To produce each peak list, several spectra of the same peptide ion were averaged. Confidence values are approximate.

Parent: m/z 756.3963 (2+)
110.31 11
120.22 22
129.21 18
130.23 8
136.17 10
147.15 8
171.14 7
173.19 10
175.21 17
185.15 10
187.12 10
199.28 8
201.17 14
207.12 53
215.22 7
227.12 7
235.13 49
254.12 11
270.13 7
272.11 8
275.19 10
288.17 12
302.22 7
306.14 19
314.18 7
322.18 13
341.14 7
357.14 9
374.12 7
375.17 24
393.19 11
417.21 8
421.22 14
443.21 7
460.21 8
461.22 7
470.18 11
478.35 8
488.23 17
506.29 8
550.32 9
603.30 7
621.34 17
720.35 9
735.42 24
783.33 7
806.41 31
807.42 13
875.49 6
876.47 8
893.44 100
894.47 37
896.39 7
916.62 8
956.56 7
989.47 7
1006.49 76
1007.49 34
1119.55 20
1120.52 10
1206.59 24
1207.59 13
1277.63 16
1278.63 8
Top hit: SFASLLSANAEVFR
Match confidence: very strong
Monoisotopic mass: 1510.7780 Da | Intensity explained: 72% | Order taken from the database: S1-F2
Peak labels:
120.22,immonium F
175.21,y1
207.12,a2
235.13,b2
288.17,b3-H2O
306.14,b3
322.18,y2
375.17,b4-H2O
393.19,b4
421.22,y3
478.35,a5
488.23,b5-H2O
506.29,b5
550.32,y4
603.30,y5-H2O
621.34,y5
735.42,y6
806.41,y7
807.42,y7+i
875.49,y8-H2O
876.47,y8-NH3
893.44,y8
894.47,y8+i
989.47,y9-NH3
1006.49,y9
1007.49,y9+i
1119.55,y10
1120.52,y10+i
1206.59,y11
1207.59,y11+i
1277.63,y12
1278.63,y12+i

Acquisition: The sample analysed here came from Zea mays. The data were collected using HCD fragmentation. Fragment tolerance: 0.5 m/z.